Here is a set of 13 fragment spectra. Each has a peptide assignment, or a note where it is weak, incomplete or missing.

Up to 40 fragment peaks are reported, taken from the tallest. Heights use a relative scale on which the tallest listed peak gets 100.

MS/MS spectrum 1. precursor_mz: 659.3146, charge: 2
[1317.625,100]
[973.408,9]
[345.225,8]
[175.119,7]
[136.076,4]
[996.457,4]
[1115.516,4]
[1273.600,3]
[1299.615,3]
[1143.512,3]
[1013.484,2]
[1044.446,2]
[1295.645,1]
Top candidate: [Formyl]-FAPGYFFDAVR
How sure: very low, 30%
Interpreted peaks:
[1317.625,100] <p>
[973.408,9] <b8>
[345.225,8] <y3>
[175.119,7] <y1>
[136.076,4] <Y immonium>
[996.457,4] <none>
[1115.516,4] <a10>
[1273.600,3] <none>
[1299.615,3] <none>
[1143.512,3] <b10>
[1013.484,2] <none>
[1044.446,2] <b9>
[1295.645,1] <none>

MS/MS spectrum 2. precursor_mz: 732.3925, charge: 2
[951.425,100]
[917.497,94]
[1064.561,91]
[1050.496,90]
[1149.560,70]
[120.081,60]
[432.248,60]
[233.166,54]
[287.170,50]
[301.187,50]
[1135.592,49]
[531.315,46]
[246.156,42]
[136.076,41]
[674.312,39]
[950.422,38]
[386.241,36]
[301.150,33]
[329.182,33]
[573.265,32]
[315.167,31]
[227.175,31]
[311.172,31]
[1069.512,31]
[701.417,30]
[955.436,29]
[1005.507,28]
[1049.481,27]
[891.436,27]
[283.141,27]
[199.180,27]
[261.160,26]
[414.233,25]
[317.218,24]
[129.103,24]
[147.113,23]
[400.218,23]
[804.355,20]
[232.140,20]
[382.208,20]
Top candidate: AGVTAFSEAVVN[Deamidated]AVK
How sure: high, 99%
Interpreted peaks:
[951.425,100] <none>
[917.497,94] <y9>
[1064.561,91] <y10>
[1050.496,90] <none>
[1149.560,70] <none>
[120.081,60] <F immonium>
[432.248,60] <y4>
[233.166,54] <none>
[287.170,50] <none>
[301.187,50] <a4>
[1135.592,49] <y11>
[531.315,46] <y5>
[246.156,42] <none>
[136.076,41] <none>
[674.312,39] <none>
[950.422,38] <none>
[386.241,36] <none>
[301.150,33] <none>
[329.182,33] <b4>
[573.265,32] <none>
[315.167,31] <none>
[227.175,31] <none>
[311.172,31] <b4-H2O>
[1069.512,31] <none>
[701.417,30] <y7>
[955.436,29] <none>
[1005.507,28] <none>
[1049.481,27] <none>
[891.436,27] <none>
[283.141,27] <none>
[199.180,27] <none>
[261.160,26] <none>
[414.233,25] <y4-H2O>
[317.218,24] <y3>
[129.103,24] <y1-H2O>
[147.113,23] <y1>
[400.218,23] <b5>
[804.355,20] <none>
[232.140,20] <none>
[382.208,20] <b5-H2O>

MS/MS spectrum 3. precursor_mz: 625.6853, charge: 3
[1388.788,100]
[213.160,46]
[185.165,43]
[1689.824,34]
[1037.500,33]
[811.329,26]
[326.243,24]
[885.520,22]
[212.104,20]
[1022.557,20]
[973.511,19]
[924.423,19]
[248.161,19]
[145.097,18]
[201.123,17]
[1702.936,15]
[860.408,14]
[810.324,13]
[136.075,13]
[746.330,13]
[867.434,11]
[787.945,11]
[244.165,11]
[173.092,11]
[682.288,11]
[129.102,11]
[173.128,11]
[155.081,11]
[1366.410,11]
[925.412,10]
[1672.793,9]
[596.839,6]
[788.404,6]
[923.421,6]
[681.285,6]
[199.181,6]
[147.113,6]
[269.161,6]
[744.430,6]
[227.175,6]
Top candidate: ATGASVPVGIHPS[Formyl]NVVITK
How sure: medium, 80%
Interpreted peaks:
[1388.788,100] <y13>
[213.160,46] <none>
[185.165,43] <none>
[1689.824,34] <none>
[1037.500,33] <none>
[811.329,26] <none>
[326.243,24] <none>
[885.520,22] <y8>
[212.104,20] <b3-H2O>
[1022.557,20] <y9>
[973.511,19] <none>
[924.423,19] <none>
[248.161,19] <y2>
[145.097,18] <a2>
[201.123,17] <none>
[1702.936,15] <y17>
[860.408,14] <none>
[810.324,13] <none>
[136.075,13] <none>
[746.330,13] <none>
[867.434,11] <none>
[787.945,11] <y15²⁺>
[244.165,11] <none>
[173.092,11] <b2>
[682.288,11] <none>
[129.102,11] <y1-H2O>
[173.128,11] <none>
[155.081,11] <b2-H2O>
[1366.410,11] <none>
[925.412,10] <none>
[1672.793,9] <none>
[596.839,6] <y11²⁺>
[788.404,6] <none>
[923.421,6] <none>
[681.285,6] <none>
[199.181,6] <none>
[147.113,6] <y1>
[269.161,6] <none>
[744.430,6] <y14²⁺>
[227.175,6] <none>

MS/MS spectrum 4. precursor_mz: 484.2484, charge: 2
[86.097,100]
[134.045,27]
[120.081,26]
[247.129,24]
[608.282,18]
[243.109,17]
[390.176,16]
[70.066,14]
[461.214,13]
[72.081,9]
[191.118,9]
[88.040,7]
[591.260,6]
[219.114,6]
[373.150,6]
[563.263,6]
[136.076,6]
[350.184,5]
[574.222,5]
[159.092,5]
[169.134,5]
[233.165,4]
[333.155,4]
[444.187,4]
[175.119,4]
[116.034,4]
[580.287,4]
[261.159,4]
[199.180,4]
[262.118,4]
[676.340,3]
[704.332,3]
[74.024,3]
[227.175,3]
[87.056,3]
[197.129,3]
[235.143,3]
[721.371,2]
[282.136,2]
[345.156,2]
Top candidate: AFNQFILD
How sure: high, 99%
Interpreted peaks:
[86.097,100] <L/I immonium>
[134.045,27] <y1>
[120.081,26] <F immonium>
[247.129,24] <y2>
[608.282,18] <b5>
[243.109,17] <internal NQ>
[390.176,16] <internal FNQ>
[70.066,14] <none>
[461.214,13] <b4>
[72.081,9] <none>
[191.118,9] <a2>
[88.040,7] <D immonium>
[591.260,6] <b5-NH3>
[219.114,6] <b2>
[373.150,6] <none>
[563.263,6] <none>
[136.076,6] <none>
[350.184,5] <none>
[574.222,5] <none>
[159.092,5] <none>
[169.134,5] <none>
[233.165,4] <internal FI-CO>
[333.155,4] <b3>
[444.187,4] <b4-NH3>
[175.119,4] <none>
[116.034,4] <y1-H2O>
[580.287,4] <a5>
[261.159,4] <internal FI>
[199.180,4] <internal IL-CO>
[262.118,4] <internal FN>
[676.340,3] <none>
[704.332,3] <none>
[74.024,3] <none>
[227.175,3] <internal IL>
[87.056,3] <N immonium>
[197.129,3] <none>
[235.143,3] <none>
[721.371,2] <b6>
[282.136,2] <none>
[345.156,2] <none>

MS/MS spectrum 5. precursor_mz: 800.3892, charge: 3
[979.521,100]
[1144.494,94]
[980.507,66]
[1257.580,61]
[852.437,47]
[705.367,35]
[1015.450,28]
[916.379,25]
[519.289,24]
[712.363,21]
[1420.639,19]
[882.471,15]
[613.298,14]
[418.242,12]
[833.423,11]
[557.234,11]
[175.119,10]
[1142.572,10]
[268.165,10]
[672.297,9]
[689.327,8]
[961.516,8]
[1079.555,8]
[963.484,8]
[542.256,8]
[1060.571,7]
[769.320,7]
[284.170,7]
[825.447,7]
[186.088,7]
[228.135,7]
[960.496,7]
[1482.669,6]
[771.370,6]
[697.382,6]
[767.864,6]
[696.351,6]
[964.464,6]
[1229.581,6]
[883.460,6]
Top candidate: [Formyl]-LYDHPDFVELYPGIVAEEHK
How sure: medium, 70%
Interpreted peaks:
[979.521,100] <y9>
[1144.494,94] <b9>
[980.507,66] <none>
[1257.580,61] <b10>
[852.437,47] <none>
[705.367,35] <none>
[1015.450,28] <b8>
[916.379,25] <b7>
[519.289,24] <none>
[712.363,21] <y6>
[1420.639,19] <b11>
[882.471,15] <y8>
[613.298,14] <y5>
[418.242,12] <none>
[833.423,11] <none>
[557.234,11] <b4>
[175.119,10] <none>
[1142.572,10] <y10>
[268.165,10] <internal PGI>
[672.297,9] <none>
[689.327,8] <none>
[961.516,8] <y9-H2O>
[1079.555,8] <none>
[963.484,8] <none>
[542.256,8] <y4>
[1060.571,7] <none>
[769.320,7] <b6>
[284.170,7] <y2>
[825.447,7] <y7>
[186.088,7] <none>
[228.135,7] <none>
[960.496,7] <none>
[1482.669,6] <none>
[771.370,6] <none>
[697.382,6] <none>
[767.864,6] <none>
[696.351,6] <none>
[964.464,6] <none>
[1229.581,6] <a10>
[883.460,6] <none>

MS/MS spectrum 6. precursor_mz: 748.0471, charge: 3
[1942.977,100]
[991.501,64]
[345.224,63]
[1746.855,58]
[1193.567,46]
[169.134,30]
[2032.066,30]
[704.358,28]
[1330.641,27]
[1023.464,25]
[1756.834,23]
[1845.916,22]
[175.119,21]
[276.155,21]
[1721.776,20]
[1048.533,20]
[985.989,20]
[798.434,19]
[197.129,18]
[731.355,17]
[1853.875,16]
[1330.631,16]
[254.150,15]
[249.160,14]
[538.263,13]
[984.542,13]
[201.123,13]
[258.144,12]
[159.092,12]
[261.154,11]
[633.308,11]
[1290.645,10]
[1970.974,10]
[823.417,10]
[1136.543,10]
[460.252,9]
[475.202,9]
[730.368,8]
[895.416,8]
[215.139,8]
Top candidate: no confident match

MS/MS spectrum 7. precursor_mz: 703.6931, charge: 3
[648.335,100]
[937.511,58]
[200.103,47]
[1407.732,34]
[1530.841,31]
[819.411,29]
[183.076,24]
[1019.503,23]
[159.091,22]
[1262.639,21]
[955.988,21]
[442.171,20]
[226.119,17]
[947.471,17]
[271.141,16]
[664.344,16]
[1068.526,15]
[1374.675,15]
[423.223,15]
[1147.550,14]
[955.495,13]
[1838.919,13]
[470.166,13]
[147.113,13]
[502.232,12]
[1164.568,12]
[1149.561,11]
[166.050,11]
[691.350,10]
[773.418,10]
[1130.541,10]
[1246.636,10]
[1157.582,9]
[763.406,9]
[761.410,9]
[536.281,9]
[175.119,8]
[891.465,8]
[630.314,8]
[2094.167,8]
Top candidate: AQAVDLHQVQEEIPQFEK
How sure: high, 99%
Interpreted peaks:
[648.335,100] <y5>
[937.511,58] <none>
[200.103,47] <b2>
[1407.732,34] <none>
[1530.841,31] <none>
[819.411,29] <none>
[183.076,24] <b2-NH3>
[1019.503,23] <y8>
[159.091,22] <none>
[1262.639,21] <none>
[955.988,21] <y16²⁺ iso1>
[442.171,20] <none>
[226.119,17] <internal PQ>
[947.471,17] <none>
[271.141,16] <b3>
[664.344,16] <none>
[1068.526,15] <none>
[1374.675,15] <y11>
[423.223,15] <y3>
[1147.550,14] <y9>
[955.495,13] <y16²⁺>
[1838.919,13] <y15>
[470.166,13] <none>
[147.113,13] <y1>
[502.232,12] <internal PQFE>
[1164.568,12] <none>
[1149.561,11] <none>
[166.050,11] <none>
[691.350,10] <none>
[773.418,10] <none>
[1130.541,10] <y9-NH3>
[1246.636,10] <y10>
[1157.582,9] <none>
[763.406,9] <none>
[761.410,9] <y6>
[536.281,9] <none>
[175.119,8] <none>
[891.465,8] <none>
[630.314,8] <y5-H2O>
[2094.167,8] <none>

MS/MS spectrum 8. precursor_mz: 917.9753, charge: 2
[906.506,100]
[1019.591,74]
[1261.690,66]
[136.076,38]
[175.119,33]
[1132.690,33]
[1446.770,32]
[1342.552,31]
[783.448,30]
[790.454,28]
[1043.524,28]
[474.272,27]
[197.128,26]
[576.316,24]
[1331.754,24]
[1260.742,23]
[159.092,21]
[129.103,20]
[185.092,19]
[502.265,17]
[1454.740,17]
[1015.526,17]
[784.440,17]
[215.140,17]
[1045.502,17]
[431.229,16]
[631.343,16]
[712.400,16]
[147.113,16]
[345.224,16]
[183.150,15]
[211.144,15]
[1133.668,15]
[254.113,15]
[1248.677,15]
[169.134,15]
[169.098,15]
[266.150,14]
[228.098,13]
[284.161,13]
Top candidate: not identified

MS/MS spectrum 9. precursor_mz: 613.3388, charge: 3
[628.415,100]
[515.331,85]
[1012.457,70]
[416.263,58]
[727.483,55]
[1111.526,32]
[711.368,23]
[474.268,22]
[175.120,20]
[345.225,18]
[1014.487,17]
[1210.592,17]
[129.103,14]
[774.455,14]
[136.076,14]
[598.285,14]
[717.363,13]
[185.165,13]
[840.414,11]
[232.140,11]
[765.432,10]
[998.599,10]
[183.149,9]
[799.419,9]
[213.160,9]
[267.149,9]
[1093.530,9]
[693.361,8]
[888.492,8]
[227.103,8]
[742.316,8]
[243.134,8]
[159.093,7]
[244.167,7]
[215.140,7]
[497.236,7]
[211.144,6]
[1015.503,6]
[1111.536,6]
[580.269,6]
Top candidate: [Formyl]-GGKPETLEGDVVLVAIGR
How sure: medium, 75%
Interpreted peaks:
[628.415,100] <y6>
[515.331,85] <y5>
[1012.457,70] <b10>
[416.263,58] <y4>
[727.483,55] <y7>
[1111.526,32] <b11>
[711.368,23] <b7>
[474.268,22] <none>
[175.120,20] <y1>
[345.225,18] <y3>
[1014.487,17] <none>
[1210.592,17] <b12>
[129.103,14] <none>
[774.455,14] <none>
[136.076,14] <b3²⁺>
[598.285,14] <b6>
[717.363,13] <none>
[185.165,13] <internal VL-CO>
[840.414,11] <b8>
[232.140,11] <y2>
[765.432,10] <none>
[998.599,10] <y10>
[183.149,9] <none>
[799.419,9] <none>
[213.160,9] <internal VL>
[267.149,9] <none>
[1093.530,9] <none>
[693.361,8] <b7-H2O>
[888.492,8] <none>
[227.103,8] <internal PE>
[742.316,8] <none>
[243.134,8] <internal LE>
[159.093,7] <none>
[244.167,7] <none>
[215.140,7] <internal TL>
[497.236,7] <b5>
[211.144,6] <none>
[1015.503,6] <none>
[1111.536,6] <none>
[580.269,6] <b6-H2O>

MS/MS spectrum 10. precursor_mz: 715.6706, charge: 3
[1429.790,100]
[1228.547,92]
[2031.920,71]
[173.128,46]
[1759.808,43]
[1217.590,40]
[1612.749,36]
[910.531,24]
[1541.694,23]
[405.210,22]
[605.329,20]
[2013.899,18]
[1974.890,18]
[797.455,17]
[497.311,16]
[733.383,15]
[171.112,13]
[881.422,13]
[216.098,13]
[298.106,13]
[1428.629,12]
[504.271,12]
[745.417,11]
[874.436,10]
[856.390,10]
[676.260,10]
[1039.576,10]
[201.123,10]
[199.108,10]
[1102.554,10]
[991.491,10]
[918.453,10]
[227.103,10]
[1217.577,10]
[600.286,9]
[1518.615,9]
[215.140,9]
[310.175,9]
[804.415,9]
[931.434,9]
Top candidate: IGSQFAITEEENAQTVSGNK plus a sodium ion in place of a proton (+21.982 Da), site not determined
How sure: fairly high, 90%
Interpreted peaks:
[1429.790,100] <none>
[1228.547,92] <none>
[2031.920,71] <y19>
[173.128,46] <none>
[1759.808,43] <y16>
[1217.590,40] <none>
[1612.749,36] <y15>
[910.531,24] <none>
[1541.694,23] <y14>
[405.210,22] <y4>
[605.329,20] <y6>
[2013.899,18] <y19-H2O>
[1974.890,18] <y18>
[797.455,17] <none>
[497.311,16] <none>
[733.383,15] <y7>
[171.112,13] <b2>
[881.422,13] <none>
[216.098,13] <none>
[298.106,13] <none>
[1428.629,12] <y13>
[504.271,12] <y5>
[745.417,11] <none>
[874.436,10] <none>
[856.390,10] <none>
[676.260,10] <none>
[1039.576,10] <none>
[201.123,10] <none>
[199.108,10] <none>
[1102.554,10] <none>
[991.491,10] <none>
[918.453,10] <y9>
[227.103,10] <none>
[1217.577,10] <none>
[600.286,9] <none>
[1518.615,9] <none>
[215.140,9] <none>
[310.175,9] <none>
[804.415,9] <y8>
[931.434,9] <none>

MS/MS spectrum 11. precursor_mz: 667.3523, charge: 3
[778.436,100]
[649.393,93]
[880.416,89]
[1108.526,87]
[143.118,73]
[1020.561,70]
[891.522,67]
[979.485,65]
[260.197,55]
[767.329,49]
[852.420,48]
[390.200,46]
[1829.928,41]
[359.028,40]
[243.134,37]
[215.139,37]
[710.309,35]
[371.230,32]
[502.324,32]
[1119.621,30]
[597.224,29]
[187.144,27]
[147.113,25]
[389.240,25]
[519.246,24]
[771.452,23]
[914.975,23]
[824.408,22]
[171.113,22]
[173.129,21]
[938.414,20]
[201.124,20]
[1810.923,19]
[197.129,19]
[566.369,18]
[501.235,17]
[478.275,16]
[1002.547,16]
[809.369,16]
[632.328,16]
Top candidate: GLSQDHELVELEFLEIK via the M+1 peak
How sure: high, 99%
Interpreted peaks:
[778.436,100] <y6>
[649.393,93] <y5>
[880.416,89] <b8>
[1108.526,87] <b10>
[143.118,73] <a2>
[1020.561,70] <y8>
[891.522,67] <y7>
[979.485,65] <b9>
[260.197,55] <y2>
[767.329,49] <b7>
[852.420,48] <a8>
[390.200,46] <internal LEF>
[1829.928,41] <none>
[359.028,40] <none>
[243.134,37] <internal EL>
[215.139,37] <internal EL-CO>
[710.309,35] <none>
[371.230,32] <y3-H2O>
[502.324,32] <y4>
[1119.621,30] <y9>
[597.224,29] <none>
[187.144,27] <none>
[147.113,25] <y1>
[389.240,25] <y3>
[519.246,24] <internal ELEF>
[771.452,23] <none>
[914.975,23] <y15²⁺>
[824.408,22] <none>
[171.113,22] <b2>
[173.129,21] <internal LS-CO>
[938.414,20] <none>
[201.124,20] <internal LS>
[1810.923,19] <y15-H2O>
[197.129,19] <none>
[566.369,18] <none>
[501.235,17] <b5>
[478.275,16] <none>
[1002.547,16] <y8-H2O>
[809.369,16] <none>
[632.328,16] <none>

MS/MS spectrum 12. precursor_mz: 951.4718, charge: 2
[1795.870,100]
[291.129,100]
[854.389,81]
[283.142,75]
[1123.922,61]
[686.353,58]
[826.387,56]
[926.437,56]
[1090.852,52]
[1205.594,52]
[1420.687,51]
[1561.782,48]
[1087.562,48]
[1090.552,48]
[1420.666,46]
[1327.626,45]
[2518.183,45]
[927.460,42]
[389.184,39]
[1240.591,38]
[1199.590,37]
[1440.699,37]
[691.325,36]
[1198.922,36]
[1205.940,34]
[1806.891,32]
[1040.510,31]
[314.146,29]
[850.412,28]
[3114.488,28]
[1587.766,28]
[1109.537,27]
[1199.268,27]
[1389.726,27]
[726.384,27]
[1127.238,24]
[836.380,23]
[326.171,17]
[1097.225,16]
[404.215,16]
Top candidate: NQAFLSSQVGFADDVFR via the M+1 peak
How sure: fairly high, 90%
Interpreted peaks:
[1795.870,100] <none>
[291.129,100] <none>
[854.389,81] <none>
[283.142,75] <none>
[1123.922,61] <none>
[686.353,58] <none>
[826.387,56] <none>
[926.437,56] <y8>
[1090.852,52] <none>
[1205.594,52] <none>
[1420.687,51] <none>
[1561.782,48] <none>
[1087.562,48] <none>
[1090.552,48] <none>
[1420.666,46] <none>
[1327.626,45] <y12>
[2518.183,45] <none>
[927.460,42] <none>
[389.184,39] <none>
[1240.591,38] <y11>
[1199.590,37] <none>
[1440.699,37] <y13>
[691.325,36] <none>
[1198.922,36] <none>
[1205.940,34] <none>
[1806.891,32] <none>
[1040.510,31] <none>
[314.146,29] <b3>
[850.412,28] <none>
[3114.488,28] <none>
[1587.766,28] <y14>
[1109.537,27] <none>
[1199.268,27] <none>
[1389.726,27] <none>
[726.384,27] <none>
[1127.238,24] <none>
[836.380,23] <none>
[326.171,17] <none>
[1097.225,16] <none>
[404.215,16] <none>

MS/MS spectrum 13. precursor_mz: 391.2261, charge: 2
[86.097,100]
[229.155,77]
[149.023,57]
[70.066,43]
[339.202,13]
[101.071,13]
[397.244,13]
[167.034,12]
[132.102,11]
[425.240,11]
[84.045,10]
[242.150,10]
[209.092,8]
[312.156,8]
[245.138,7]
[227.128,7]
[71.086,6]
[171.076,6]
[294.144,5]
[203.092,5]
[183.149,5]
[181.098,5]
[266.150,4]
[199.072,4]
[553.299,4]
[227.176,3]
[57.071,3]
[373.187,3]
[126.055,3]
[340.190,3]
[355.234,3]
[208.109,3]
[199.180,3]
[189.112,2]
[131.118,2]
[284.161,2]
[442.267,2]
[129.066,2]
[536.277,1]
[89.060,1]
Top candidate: no reliable match

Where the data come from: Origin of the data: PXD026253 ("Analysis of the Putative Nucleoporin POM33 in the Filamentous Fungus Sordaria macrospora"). Biological source: Sordaria macrospora. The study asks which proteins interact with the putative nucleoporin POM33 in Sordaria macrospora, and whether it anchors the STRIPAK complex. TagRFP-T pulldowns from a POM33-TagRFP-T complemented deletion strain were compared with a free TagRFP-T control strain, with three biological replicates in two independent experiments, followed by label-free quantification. Mycelium grown 3 d in liquid BMM; anti-TagRFP-T immunoprecipitation on Protein G Dynabeads; SDS-PAGE, lanes cut into 4 pieces, tryptic in-gel digestion, C18 StageTips; nanoLC C18 94 min gradient, Q Exactive HF, top10 HCD DDA; MaxQuant LFQ. The proteins had been digested by trypsin. Instrument used: Q Exactive HF. Fragment m/z values are singly charged equivalents where a charge could be assigned, and as recorded otherwise.